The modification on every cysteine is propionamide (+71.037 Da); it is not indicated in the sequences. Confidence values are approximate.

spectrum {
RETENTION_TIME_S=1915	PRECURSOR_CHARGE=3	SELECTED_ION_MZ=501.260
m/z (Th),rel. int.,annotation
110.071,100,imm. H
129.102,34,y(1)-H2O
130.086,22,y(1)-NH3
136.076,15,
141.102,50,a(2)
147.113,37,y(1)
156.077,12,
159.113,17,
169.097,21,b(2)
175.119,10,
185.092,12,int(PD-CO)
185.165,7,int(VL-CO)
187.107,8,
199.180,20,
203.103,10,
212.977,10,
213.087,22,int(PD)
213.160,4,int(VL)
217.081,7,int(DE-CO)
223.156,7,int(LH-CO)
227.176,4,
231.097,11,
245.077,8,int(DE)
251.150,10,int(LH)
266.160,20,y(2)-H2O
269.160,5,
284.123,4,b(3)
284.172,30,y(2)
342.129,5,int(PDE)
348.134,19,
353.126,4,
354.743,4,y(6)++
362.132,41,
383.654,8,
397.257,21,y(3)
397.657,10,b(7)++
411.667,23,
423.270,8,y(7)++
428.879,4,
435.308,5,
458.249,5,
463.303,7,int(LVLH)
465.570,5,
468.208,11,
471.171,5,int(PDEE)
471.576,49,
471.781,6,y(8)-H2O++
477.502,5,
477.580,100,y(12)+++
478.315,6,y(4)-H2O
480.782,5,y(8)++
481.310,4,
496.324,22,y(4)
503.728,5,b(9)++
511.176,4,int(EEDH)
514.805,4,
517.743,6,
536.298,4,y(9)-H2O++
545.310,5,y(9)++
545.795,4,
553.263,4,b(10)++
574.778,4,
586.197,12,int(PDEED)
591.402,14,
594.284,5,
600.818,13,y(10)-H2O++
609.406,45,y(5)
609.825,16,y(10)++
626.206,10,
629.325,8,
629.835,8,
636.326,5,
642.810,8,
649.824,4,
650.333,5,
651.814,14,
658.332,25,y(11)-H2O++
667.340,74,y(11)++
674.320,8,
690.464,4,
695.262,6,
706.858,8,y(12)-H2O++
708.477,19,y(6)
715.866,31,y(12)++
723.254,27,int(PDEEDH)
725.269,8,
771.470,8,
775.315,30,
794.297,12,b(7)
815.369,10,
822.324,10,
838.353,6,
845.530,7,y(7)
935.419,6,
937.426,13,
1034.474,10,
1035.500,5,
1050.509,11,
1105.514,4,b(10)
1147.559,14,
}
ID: APDEEDHVLVLHK - 0.99
Mods: none
Explained intensity: 62%
Protein: Protein disulfide-isomerase (P4HB, P05307)
Organism: Bos taurus
Precursor neutral mass: 1500.758 Da

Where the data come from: organism=Bos taurus. Recorded for this sample: strain: German Holstein; material: kidney cortex and medulla; medium: total mixed ration, 15% crude protein. Protease used: trypsin. Acquisition was done on Q Exactive HF.